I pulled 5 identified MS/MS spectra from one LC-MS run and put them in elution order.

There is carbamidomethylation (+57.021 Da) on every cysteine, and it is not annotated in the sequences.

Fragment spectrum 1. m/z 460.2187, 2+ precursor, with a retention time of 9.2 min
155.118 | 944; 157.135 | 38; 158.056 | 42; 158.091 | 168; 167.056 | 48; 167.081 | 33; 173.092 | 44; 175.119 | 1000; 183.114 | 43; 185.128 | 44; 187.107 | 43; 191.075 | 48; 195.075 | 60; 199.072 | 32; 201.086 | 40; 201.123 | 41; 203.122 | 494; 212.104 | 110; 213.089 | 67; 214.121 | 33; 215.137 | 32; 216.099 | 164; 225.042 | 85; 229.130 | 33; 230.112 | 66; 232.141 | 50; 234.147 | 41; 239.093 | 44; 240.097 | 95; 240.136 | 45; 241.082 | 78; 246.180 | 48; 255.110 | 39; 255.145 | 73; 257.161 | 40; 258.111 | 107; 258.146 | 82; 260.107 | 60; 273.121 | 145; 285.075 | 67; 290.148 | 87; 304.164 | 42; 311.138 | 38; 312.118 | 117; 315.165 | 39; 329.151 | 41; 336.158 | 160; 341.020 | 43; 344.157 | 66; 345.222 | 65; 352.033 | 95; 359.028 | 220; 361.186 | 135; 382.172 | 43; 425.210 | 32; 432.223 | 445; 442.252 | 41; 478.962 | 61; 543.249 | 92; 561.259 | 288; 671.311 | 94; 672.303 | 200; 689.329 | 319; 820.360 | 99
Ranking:
1) VMQEAADR | 99%
Precursor mass error: -0.1 ppm
Share of listed intensity explained: 55%
Bond coverage: 7 of 7
From protein: Steryl-sulfatase (STS, P08842)
Order taken from the database: none
Peak assignments:
155.118 | 944 unknown; 157.135 | 38 unknown; 158.056 | 42 unknown; 158.091 | 168 y1-NH3; 167.056 | 48 unknown; 167.081 | 33 unknown; 173.092 | 44 EA-CO internal; 175.119 | 1000 y1; 183.114 | 43 unknown; 185.128 | 44 unknown; 187.107 | 43 unknown; 191.075 | 48 unknown; 195.075 | 60 unknown; 199.072 | 32 unknown; 201.086 | 40 EA internal; 201.123 | 41 unknown; 203.122 | 494 a2; 212.104 | 110 unknown; 213.089 | 67 unknown; 214.121 | 33 unknown; 215.137 | 32 unknown; 216.099 | 164 unknown; 225.042 | 85 unknown; 229.130 | 33 unknown; 230.112 | 66 unknown; 232.141 | 50 unknown; 234.147 | 41 unknown; 239.093 | 44 unknown; 240.097 | 95 QE-H2O internal; 240.136 | 45 unknown; 241.082 | 78 unknown; 246.180 | 48 unknown; 255.110 | 39 unknown; 255.145 | 73 unknown; 257.161 | 40 unknown; 258.111 | 107 QE internal; 258.146 | 82 unknown; 260.107 | 60 MQ internal; 273.121 | 145 y2-NH3; 285.075 | 67 unknown; 290.148 | 87 y2; 304.164 | 42 unknown; 311.138 | 38 QEA-H2O internal; 312.118 | 117 unknown; 315.165 | 39 unknown; 329.151 | 41 QEA internal; 336.158 | 160 y6-H2O++; 341.020 | 43 unknown; 344.157 | 66 y3-NH3; 345.222 | 65 unknown; 352.033 | 95 unknown; 359.028 | 220 unknown; 361.186 | 135 y3; 382.172 | 43 unknown; 425.210 | 32 unknown; 432.223 | 445 y4; 442.252 | 41 unknown; 478.962 | 61 unknown; 543.249 | 92 y5-H2O; 561.259 | 288 y5; 671.311 | 94 y6-H2O; 672.303 | 200 y6-NH3; 689.329 | 319 y6; 820.360 | 99 y7

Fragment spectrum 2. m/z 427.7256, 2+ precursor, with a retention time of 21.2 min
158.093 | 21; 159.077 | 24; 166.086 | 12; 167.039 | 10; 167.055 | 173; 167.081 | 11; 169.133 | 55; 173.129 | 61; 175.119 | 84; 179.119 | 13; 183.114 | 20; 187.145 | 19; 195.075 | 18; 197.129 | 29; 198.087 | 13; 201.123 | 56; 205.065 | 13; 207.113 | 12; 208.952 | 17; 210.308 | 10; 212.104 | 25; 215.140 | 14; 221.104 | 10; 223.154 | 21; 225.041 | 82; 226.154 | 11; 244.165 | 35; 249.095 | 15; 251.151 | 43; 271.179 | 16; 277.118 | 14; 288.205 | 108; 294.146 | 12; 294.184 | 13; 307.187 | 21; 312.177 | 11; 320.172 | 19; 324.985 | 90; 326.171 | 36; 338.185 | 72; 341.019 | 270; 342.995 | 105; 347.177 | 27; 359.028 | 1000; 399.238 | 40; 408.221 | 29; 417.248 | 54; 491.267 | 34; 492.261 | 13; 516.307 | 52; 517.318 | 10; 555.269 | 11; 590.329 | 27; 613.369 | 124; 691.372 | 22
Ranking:
1) VTVM[Oxidation]GGFK | 90%
Precursor mass error: -0.1 ppm
Share of listed intensity explained: 7%
Bond coverage: 4 of 7
From protein: Glycoprotein hormones alpha chain (CGA, P01215)
Order taken from the database: V1-T2, F7-K8
Peak assignments:
158.093 | 21 unknown; 159.077 | 24 unknown; 166.086 | 12 unknown; 167.039 | 10 unknown; 167.055 | 173 unknown; 167.081 | 11 unknown; 169.133 | 55 unknown; 173.129 | 61 a2; 175.119 | 84 unknown; 179.119 | 13 unknown; 183.114 | 20 b2-H2O; 187.145 | 19 unknown; 195.075 | 18 unknown; 197.129 | 29 unknown; 198.087 | 13 unknown; 201.123 | 56 b2; 205.065 | 13 unknown; 207.113 | 12 unknown; 208.952 | 17 unknown; 210.308 | 10 unknown; 212.104 | 25 unknown; 215.140 | 14 unknown; 221.104 | 10 unknown; 223.154 | 21 unknown; 225.041 | 82 unknown; 226.154 | 11 unknown; 244.165 | 35 unknown; 249.095 | 15 unknown; 251.151 | 43 unknown; 271.179 | 16 unknown; 277.118 | 14 unknown; 288.205 | 108 unknown; 294.146 | 12 unknown; 294.184 | 13 y2; 307.187 | 21 unknown; 312.177 | 11 unknown; 320.172 | 19 unknown; 324.985 | 90 unknown; 326.171 | 36 unknown; 338.185 | 72 unknown; 341.019 | 270 unknown; 342.995 | 105 unknown; 347.177 | 27 unknown; 359.028 | 1000 unknown; 399.238 | 40 unknown; 408.221 | 29 y4; 417.248 | 54 unknown; 491.267 | 34 unknown; 492.261 | 13 unknown; 516.307 | 52 unknown; 517.318 | 10 unknown; 555.269 | 11 y5; 590.329 | 27 y6-CH4SO; 613.369 | 124 unknown; 691.372 | 22 unknown

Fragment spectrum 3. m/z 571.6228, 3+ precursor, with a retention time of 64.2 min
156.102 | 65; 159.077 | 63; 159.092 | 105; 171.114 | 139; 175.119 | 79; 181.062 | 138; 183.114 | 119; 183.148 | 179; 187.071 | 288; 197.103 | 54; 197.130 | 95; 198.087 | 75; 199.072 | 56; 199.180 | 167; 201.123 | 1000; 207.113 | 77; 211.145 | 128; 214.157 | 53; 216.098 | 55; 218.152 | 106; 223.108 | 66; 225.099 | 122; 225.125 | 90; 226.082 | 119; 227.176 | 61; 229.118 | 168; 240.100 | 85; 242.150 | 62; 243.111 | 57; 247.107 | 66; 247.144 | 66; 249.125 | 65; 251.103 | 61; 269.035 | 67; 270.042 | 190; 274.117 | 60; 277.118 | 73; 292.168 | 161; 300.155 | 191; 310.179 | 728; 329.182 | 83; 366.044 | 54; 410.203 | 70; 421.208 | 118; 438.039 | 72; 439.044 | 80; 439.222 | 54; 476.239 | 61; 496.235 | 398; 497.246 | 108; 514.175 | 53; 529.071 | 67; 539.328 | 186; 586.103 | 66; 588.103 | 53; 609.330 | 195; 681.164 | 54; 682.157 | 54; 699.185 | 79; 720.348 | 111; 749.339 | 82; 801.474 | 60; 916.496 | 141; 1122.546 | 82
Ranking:
1) DLAYKPLYSWEEAK | 90%
Precursor mass error: +0.5 ppm
Share of listed intensity explained: 24%
Bond coverage: 6 of 13
Order taken from the database: D1-L2, Y4-K5, P6-Y8, S9-W10, A13-K14
Peak assignments:
156.102 | 65 unknown; 159.077 | 63 unknown; 159.092 | 105 Imm-W; 171.114 | 139 unknown; 175.119 | 79 unknown; 181.062 | 138 unknown; 183.114 | 119 unknown; 183.148 | 179 unknown; 187.071 | 288 unknown; 197.103 | 54 unknown; 197.130 | 95 unknown; 198.087 | 75 unknown; 199.072 | 56 unknown; 199.180 | 167 unknown; 201.123 | 1000 a2; 207.113 | 77 unknown; 211.145 | 128 unknown; 214.157 | 53 unknown; 216.098 | 55 unknown; 218.152 | 106 y2; 223.108 | 66 unknown; 225.099 | 122 unknown; 225.125 | 90 unknown; 226.082 | 119 unknown; 227.176 | 61 unknown; 229.118 | 168 b2; 240.100 | 85 unknown; 242.150 | 62 unknown; 243.111 | 57 unknown; 247.107 | 66 unknown; 247.144 | 66 unknown; 249.125 | 65 unknown; 251.103 | 61 unknown; 269.035 | 67 unknown; 270.042 | 190 unknown; 274.117 | 60 unknown; 277.118 | 73 unknown; 292.168 | 161 unknown; 300.155 | 191 b3; 310.179 | 728 unknown; 329.182 | 83 y3-H2O; 366.044 | 54 unknown; 410.203 | 70 unknown; 421.208 | 118 unknown; 438.039 | 72 unknown; 439.044 | 80 unknown; 439.222 | 54 unknown; 476.239 | 61 y4; 496.235 | 398 unknown; 497.246 | 108 unknown; 514.175 | 53 unknown; 529.071 | 67 unknown; 539.328 | 186 unknown; 586.103 | 66 unknown; 588.103 | 53 unknown; 609.330 | 195 unknown; 681.164 | 54 unknown; 682.157 | 54 unknown; 699.185 | 79 unknown; 720.348 | 111 unknown; 749.339 | 82 y6; 801.474 | 60 unknown; 916.496 | 141 unknown; 1122.546 | 82 y9

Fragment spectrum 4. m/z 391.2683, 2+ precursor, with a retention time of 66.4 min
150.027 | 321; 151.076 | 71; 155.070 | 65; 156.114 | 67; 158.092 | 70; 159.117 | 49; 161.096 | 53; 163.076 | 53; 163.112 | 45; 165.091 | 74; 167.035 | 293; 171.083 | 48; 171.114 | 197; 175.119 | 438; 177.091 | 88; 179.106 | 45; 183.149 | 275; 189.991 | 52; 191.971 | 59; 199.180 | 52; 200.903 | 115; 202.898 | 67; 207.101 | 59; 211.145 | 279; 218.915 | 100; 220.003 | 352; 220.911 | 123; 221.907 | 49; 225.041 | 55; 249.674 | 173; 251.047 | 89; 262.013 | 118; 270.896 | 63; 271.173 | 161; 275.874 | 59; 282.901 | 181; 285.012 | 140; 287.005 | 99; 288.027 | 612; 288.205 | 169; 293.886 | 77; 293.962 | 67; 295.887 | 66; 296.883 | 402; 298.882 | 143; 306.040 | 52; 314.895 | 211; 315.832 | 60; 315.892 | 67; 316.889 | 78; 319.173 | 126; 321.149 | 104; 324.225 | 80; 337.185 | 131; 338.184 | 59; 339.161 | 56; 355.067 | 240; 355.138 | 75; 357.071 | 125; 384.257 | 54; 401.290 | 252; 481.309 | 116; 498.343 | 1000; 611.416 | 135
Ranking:
1) GLLPLLR | 95%
Precursor mass error: -0.1 ppm
Share of listed intensity explained: 25%
Bond coverage: 5 of 6
Order taken from the database: G1-L2
Peak assignments:
150.027 | 321 unknown; 151.076 | 71 unknown; 155.070 | 65 unknown; 156.114 | 67 unknown; 158.092 | 70 y1-NH3; 159.117 | 49 unknown; 161.096 | 53 unknown; 163.076 | 53 unknown; 163.112 | 45 unknown; 165.091 | 74 unknown; 167.035 | 293 unknown; 171.083 | 48 unknown; 171.114 | 197 b2; 175.119 | 438 y1; 177.091 | 88 unknown; 179.106 | 45 unknown; 183.149 | 275 unknown; 189.991 | 52 unknown; 191.971 | 59 unknown; 199.180 | 52 unknown; 200.903 | 115 unknown; 202.898 | 67 unknown; 207.101 | 59 unknown; 211.145 | 279 unknown; 218.915 | 100 unknown; 220.003 | 352 unknown; 220.911 | 123 unknown; 221.907 | 49 unknown; 225.041 | 55 unknown; 249.674 | 173 y4++; 251.047 | 89 unknown; 262.013 | 118 unknown; 270.896 | 63 unknown; 271.173 | 161 unknown; 275.874 | 59 unknown; 282.901 | 181 unknown; 285.012 | 140 unknown; 287.005 | 99 unknown; 288.027 | 612 unknown; 288.205 | 169 y2; 293.886 | 77 unknown; 293.962 | 67 unknown; 295.887 | 66 unknown; 296.883 | 402 unknown; 298.882 | 143 unknown; 306.040 | 52 unknown; 314.895 | 211 unknown; 315.832 | 60 unknown; 315.892 | 67 unknown; 316.889 | 78 unknown; 319.173 | 126 unknown; 321.149 | 104 unknown; 324.225 | 80 unknown; 337.185 | 131 unknown; 338.184 | 59 unknown; 339.161 | 56 unknown; 355.067 | 240 unknown; 355.138 | 75 unknown; 357.071 | 125 unknown; 384.257 | 54 unknown; 401.290 | 252 y3; 481.309 | 116 unknown; 498.343 | 1000 y4; 611.416 | 135 unknown

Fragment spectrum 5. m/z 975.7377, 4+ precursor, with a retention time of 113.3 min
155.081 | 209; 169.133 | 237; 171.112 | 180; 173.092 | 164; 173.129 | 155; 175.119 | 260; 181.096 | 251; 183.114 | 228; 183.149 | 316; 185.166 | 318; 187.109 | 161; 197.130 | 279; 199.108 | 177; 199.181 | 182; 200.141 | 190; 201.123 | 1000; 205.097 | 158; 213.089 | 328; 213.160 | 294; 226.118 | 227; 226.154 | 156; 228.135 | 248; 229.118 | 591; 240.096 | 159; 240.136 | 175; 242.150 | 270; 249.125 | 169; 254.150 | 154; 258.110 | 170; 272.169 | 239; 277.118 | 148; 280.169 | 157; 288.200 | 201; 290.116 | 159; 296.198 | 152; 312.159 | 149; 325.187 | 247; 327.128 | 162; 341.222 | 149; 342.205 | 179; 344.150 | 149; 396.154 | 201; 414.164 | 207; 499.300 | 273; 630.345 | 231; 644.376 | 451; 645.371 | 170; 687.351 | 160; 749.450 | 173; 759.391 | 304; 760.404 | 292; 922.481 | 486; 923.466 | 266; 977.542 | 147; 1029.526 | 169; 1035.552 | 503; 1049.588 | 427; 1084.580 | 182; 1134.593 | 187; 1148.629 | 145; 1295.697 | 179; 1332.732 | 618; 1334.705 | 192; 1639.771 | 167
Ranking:
1) DLIDDLKSELSGNFEQVIVGM[Oxidation]M[Oxidation]TPTVLYDVQELR | 90%
Precursor mass error: -0.1 ppm
Share of listed intensity explained: 33%
Bond coverage: 11 of 33
From protein: Annexin A4 (ANXA4, P09525)
Order taken from the database: D1-L2, D4-E9, L10-T23, P24-T25, V30-E32
Peak assignments:
155.081 | 209 unknown; 169.133 | 237 unknown; 171.112 | 180 unknown; 173.092 | 164 unknown; 173.129 | 155 unknown; 175.119 | 260 y1; 181.096 | 251 unknown; 183.114 | 228 unknown; 183.149 | 316 unknown; 185.166 | 318 unknown; 187.109 | 161 unknown; 197.130 | 279 unknown; 199.108 | 177 unknown; 199.181 | 182 unknown; 200.141 | 190 unknown; 201.123 | 1000 a2; 205.097 | 158 unknown; 213.089 | 328 unknown; 213.160 | 294 unknown; 226.118 | 227 unknown; 226.154 | 156 unknown; 228.135 | 248 unknown; 229.118 | 591 b2; 240.096 | 159 unknown; 240.136 | 175 unknown; 242.150 | 270 unknown; 249.125 | 169 unknown; 254.150 | 154 unknown; 258.110 | 170 unknown; 272.169 | 239 unknown; 277.118 | 148 unknown; 280.169 | 157 unknown; 288.200 | 201 y2; 290.116 | 159 unknown; 296.198 | 152 unknown; 312.159 | 149 unknown; 325.187 | 247 unknown; 327.128 | 162 unknown; 341.222 | 149 QVI internal; 342.205 | 179 b3; 344.150 | 149 unknown; 396.154 | 201 unknown; 414.164 | 207 unknown; 499.300 | 273 unknown; 630.345 | 231 unknown; 644.376 | 451 y5; 645.371 | 170 unknown; 687.351 | 160 unknown; 749.450 | 173 unknown; 759.391 | 304 y6; 760.404 | 292 unknown; 922.481 | 486 y7; 923.466 | 266 unknown; 977.542 | 147 unknown; 1029.526 | 169 b9; 1035.552 | 503 y8; 1049.588 | 427 unknown; 1084.580 | 182 unknown; 1134.593 | 187 y9; 1148.629 | 145 unknown; 1295.697 | 179 unknown; 1332.732 | 618 y11; 1334.705 | 192 unknown; 1639.771 | 167 unknown

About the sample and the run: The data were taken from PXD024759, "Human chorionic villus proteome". Species: Homo sapiens. Conditions of this sample: material: chorionic villus. Digestion of the proteins employed trypsin. The mass spectrometer was Q Exactive.